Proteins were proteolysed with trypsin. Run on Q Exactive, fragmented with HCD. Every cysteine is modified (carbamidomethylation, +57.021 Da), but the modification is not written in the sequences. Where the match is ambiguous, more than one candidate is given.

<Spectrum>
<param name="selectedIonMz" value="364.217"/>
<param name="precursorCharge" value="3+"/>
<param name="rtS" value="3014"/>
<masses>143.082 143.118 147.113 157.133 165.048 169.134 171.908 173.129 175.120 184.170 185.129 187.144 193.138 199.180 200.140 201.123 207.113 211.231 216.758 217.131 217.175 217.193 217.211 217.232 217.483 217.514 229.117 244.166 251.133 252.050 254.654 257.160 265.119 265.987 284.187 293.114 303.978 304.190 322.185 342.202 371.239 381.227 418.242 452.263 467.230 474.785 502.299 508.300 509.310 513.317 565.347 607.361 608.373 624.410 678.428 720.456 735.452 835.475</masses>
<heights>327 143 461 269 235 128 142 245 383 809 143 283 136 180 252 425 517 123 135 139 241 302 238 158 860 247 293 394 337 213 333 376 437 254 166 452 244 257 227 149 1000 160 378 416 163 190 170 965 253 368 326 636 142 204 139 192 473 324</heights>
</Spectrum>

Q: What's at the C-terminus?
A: Arginine (R)

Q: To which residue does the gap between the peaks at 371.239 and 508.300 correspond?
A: The gap comes to 137.061. The residue that fits is histidine (H), residue mass 137.059.

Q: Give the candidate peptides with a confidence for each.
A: AALDIVHPVR
Confidence: 0.99

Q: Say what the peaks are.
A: y1 +R at 175.120, y3 +PV at 371.239, y4 +H at 508.300, y4(2+) at 254.654, y5 +V at 607.361, y5(2+) at 304.190, y6 +I at 720.456, y7 +D at 835.475, y7(2+) at 418.242, y8(2+) +L at 474.785, b2 +AA at 143.082, y2-NH3 at 257.160, internal-LDI at 342.202

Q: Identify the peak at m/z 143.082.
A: Assignment for m/z 143.082: b2, i.e. the first 2 residues (AA), charge 1+.

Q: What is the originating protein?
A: A disintegrin and metalloproteinase with thrombospondin motifs 7 (ADAMTS7, F1N2M2), residues 41 to 50.

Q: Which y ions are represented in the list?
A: y1, y3, y4, y5, y6, y7 and y8.

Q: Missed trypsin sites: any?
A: No site was missed.